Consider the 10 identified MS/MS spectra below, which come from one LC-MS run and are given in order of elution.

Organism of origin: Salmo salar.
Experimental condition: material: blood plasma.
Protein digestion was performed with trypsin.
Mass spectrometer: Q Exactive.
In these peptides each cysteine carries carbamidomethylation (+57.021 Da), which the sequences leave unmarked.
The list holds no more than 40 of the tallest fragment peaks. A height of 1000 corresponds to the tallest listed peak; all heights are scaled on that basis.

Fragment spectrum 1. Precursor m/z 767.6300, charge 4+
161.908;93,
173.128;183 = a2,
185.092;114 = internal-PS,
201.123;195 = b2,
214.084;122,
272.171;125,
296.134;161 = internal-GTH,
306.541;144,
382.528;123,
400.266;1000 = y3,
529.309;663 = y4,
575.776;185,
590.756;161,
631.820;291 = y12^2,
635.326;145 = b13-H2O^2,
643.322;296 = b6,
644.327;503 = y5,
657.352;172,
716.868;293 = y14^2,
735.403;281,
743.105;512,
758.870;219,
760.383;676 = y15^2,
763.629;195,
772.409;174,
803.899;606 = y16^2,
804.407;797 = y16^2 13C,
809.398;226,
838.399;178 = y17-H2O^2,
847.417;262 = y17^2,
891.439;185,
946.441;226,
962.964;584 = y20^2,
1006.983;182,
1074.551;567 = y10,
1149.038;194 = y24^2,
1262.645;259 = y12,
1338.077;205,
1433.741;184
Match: VTGTHFKPSTSGSSSSSGLSTGSGTKDEPRK
Confidence: fairly high
Calculated mass: 3066.4854 Da | Precursor mass error: +1.8 ppm | Bonds covered: 13 of 30 | Residues whose order the peaks leave open: V1-T2, G3-F6, P8-S11, G12-S14, G18-L19, S20-T21, G22-K26, P29-K31

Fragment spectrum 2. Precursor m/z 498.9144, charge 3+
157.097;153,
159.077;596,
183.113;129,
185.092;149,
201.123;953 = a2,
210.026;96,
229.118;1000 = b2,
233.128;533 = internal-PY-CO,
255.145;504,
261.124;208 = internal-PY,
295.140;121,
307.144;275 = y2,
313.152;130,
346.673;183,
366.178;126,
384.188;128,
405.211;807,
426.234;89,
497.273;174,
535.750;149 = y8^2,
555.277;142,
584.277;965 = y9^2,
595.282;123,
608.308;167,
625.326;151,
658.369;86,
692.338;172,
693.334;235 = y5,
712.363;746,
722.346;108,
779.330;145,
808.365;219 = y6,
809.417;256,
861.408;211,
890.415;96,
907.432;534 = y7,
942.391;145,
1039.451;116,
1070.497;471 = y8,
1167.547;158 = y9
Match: VEVPYVDRTECK
Confidence: high
Calculated mass: 1493.7184 Da | Precursor mass error: +2.0 ppm | Bonds covered: 7 of 11 | Residues whose order the peaks leave open: V1-E2, R8-E10, C11-K12

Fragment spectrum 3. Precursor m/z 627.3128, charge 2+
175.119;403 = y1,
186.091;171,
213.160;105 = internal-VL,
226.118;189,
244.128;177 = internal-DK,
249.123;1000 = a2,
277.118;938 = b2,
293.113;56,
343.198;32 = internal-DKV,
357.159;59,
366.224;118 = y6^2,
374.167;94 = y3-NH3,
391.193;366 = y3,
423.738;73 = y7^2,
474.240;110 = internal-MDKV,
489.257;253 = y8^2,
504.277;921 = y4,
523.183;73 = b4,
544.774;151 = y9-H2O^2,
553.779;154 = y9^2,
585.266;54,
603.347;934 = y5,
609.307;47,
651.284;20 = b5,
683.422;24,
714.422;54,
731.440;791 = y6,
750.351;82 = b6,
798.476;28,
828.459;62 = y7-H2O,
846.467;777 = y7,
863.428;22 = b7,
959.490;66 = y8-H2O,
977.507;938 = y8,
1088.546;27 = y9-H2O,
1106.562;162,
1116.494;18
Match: FEMDKVLSER
Confidence: high
Calculated mass: 1252.6122 Da | Precursor mass error: -0.9 ppm | Bonds covered: 8 of 9 | Residues whose order the peaks leave open: S8-E9

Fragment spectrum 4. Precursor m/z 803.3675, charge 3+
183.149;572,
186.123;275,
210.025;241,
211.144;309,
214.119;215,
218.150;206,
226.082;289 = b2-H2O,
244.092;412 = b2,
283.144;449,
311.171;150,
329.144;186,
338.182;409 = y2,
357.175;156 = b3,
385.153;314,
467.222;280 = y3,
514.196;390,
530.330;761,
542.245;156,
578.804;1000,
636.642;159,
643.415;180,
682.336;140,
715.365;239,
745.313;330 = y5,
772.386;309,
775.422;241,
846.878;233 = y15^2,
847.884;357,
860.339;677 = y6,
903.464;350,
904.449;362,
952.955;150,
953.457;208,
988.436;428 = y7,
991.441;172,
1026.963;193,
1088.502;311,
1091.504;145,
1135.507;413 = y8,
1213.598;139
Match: ENIACKGDSGGALFKDYDEYR
Confidence: fairly high
Calculated mass: 2407.0750 Da | Precursor mass error: +2.3 ppm | Bonds covered: 9 of 20 | Residues whose order the peaks leave open: E1-N2, A4-K6, G7-L13, Y17-D18, Y20-R21

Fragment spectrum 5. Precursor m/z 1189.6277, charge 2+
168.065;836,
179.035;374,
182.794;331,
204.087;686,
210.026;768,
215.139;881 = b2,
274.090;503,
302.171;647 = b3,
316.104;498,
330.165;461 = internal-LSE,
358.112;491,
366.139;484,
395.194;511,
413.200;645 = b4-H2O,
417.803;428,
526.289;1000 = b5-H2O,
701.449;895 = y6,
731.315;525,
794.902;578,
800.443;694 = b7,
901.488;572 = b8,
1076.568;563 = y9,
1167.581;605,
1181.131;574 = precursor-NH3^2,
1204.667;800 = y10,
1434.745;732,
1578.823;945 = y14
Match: TLSELKQTSADKMEDLQSLLK
Confidence: fairly high
Calculated mass: 2377.2410 Da | Precursor mass error: -0.1 ppm | Bonds covered: 7 of 20 | Residues whose order the peaks leave open: T1-L2, E4-Q7, S9-D11, M13-D15, L16-K21

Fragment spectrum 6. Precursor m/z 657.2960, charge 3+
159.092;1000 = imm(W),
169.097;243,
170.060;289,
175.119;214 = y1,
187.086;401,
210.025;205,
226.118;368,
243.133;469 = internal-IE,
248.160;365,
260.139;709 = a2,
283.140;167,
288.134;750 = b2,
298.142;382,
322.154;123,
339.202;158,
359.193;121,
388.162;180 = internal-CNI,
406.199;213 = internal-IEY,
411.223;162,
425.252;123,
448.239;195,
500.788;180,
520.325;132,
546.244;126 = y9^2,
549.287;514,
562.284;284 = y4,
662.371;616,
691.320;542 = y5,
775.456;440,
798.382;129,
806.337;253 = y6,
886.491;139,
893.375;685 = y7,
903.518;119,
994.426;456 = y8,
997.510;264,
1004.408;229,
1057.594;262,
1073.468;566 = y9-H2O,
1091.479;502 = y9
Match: TWIEYWPTSDECNIR
Confidence: high
Calculated mass: 1968.8676 Da | Precursor mass error: -0.7 ppm | Bonds covered: 8 of 14 | Residues whose order the peaks leave open: T1-W2, I3-W6, C12-I14
Probable second peptide in the scan: AAINMPAELGPQIITAETK, 3+, precursor 656.69. Ions: y2 248.160, y4 448.239, y5 549.287, y6 662.371, y7 775.456, b8 798.382, y8 903.518, y10 1057.594

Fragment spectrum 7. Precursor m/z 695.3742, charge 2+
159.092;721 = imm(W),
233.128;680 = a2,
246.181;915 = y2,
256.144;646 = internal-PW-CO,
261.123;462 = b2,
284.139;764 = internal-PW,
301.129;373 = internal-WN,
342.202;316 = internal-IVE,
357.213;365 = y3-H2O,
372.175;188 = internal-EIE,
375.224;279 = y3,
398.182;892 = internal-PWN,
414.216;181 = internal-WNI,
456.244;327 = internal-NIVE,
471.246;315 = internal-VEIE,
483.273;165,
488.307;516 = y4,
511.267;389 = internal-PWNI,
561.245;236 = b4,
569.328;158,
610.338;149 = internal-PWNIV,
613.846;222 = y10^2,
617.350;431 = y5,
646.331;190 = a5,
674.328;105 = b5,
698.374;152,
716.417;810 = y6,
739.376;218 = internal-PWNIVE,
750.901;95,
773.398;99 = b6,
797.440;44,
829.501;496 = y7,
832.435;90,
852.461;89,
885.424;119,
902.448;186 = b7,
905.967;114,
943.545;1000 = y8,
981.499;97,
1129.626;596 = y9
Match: YPWNIVEIEVK
Confidence: high
Calculated mass: 1388.7340 Da | Precursor mass error: -0.1 ppm | Bonds covered: 9 of 10 | Residues whose order the peaks leave open: V10-K11

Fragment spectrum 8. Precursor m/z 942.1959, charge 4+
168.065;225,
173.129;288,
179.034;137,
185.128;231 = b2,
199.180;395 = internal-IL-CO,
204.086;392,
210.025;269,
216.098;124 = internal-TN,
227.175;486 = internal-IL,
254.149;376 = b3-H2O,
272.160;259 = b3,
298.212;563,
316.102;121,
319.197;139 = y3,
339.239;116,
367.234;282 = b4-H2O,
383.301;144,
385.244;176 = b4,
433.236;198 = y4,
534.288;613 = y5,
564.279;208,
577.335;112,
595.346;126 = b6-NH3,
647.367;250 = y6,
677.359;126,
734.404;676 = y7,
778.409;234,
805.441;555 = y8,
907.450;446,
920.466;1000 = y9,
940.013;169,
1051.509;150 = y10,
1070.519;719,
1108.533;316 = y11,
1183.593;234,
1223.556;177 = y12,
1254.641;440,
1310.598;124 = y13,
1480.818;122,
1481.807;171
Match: LASILNLEAMCVEGSHDSTISLNSDGMDASITNTAK
Confidence: fairly high
Calculated mass: 3764.7543 Da | Precursor mass error: +0.0 ppm | Bonds covered: 14 of 35 | Residues whose order the peaks leave open: L1-A2, L5-N23, T34-K36

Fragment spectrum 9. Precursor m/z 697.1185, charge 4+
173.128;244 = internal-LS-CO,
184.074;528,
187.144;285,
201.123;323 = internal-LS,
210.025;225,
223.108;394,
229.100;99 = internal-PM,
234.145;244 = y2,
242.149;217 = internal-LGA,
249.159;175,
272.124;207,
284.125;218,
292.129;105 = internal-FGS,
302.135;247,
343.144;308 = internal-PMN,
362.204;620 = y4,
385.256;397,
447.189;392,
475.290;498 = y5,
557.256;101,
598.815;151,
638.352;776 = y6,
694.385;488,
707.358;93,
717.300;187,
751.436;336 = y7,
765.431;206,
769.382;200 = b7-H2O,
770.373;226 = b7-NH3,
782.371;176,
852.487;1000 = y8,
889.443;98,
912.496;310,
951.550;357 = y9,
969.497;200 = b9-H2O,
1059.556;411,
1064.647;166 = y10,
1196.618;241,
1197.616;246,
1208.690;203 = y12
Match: QKDSNTLLSPMNTFGSLVTLYLGASK
Confidence: fairly high
Calculated mass: 2784.4368 Da | Precursor mass error: +2.9 ppm | Bonds covered: 9 of 25 | Residues whose order the peaks leave open: Q1-F14, G15-S16, G23-A24, S25-K26

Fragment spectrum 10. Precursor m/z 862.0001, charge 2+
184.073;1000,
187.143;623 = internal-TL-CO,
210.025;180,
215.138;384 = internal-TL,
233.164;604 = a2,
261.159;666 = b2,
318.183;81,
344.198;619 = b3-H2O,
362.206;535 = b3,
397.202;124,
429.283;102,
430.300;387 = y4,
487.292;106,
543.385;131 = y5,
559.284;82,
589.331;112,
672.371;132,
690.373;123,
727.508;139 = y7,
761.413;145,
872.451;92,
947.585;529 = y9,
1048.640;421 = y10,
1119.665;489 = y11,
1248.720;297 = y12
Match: LFTLEATGYALLALVK
Confidence: fairly high
Calculated mass: 1721.9968 Da | Precursor mass error: -6.4 ppm | Bonds covered: 9 of 15 | Residues whose order the peaks leave open: L1-F2, G8-Y9, A10-L11, A13-K16